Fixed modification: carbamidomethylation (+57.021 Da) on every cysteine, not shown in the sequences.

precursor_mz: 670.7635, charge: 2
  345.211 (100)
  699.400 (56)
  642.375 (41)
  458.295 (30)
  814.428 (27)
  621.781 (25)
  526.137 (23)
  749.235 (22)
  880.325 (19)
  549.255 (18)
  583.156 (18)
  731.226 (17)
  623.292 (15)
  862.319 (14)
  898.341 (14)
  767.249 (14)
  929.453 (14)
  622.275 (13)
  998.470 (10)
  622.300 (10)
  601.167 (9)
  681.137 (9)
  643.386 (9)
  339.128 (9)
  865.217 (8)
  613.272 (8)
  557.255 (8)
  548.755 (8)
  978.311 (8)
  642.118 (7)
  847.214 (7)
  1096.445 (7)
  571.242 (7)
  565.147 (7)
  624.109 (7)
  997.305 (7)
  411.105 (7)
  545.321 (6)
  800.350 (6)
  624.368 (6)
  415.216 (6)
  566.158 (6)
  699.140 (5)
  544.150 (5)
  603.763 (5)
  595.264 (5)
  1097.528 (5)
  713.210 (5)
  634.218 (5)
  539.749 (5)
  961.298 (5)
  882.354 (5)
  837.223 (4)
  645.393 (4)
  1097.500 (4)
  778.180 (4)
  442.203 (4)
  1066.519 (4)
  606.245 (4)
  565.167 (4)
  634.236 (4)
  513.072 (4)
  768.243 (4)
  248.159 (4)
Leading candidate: EDS[+79.9663]DDGPSLPTK
Posterior probability: 0.99
Molecular formula: C51H82N13O27P
Theoretical neutral mass: 1339.5181 Da
Mass error: -4.2 ppm
Bond coverage: 10 of 11
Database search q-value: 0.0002
Specificity: one end was not made by the enzyme
Order not fixed by the main ion series: T11-K12
Annotated peaks:
y(2) +TK: 248.159
y(3) +P: 345.211
y(4) +L: 458.295
y(5) +S: 545.321
y(6) +P: 642.375
y(7) +G: 699.400
y(8) +D: 814.428
y(9) +D: 929.453
y(10) +S[+79.9663]: 1096.445
y(11)^2+ +D: 606.245
b(5): 642.118
b(6) +G: 699.140
y(6)-H2O: 624.368
y(10)-H3PO4: 998.470
y(11)-H3PO4^2+: 557.255
b(5)-H3PO4: 544.150
b(5)-H2O: 624.109
b(6)-H3PO4: 601.167
b(6)-H2O: 681.137
b(7)-H2O: 778.180
b(8)-H2O: 865.217
b(9)-H3PO4: 898.341
b(9)-H2O: 978.311
parent-H3PO4^2+: 621.781

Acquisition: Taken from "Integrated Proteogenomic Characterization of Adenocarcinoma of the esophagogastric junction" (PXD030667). The sample comes from Homo sapiens. Proteolytic enzyme: trypsin. Tandem mass spectra were obtained on autoflex.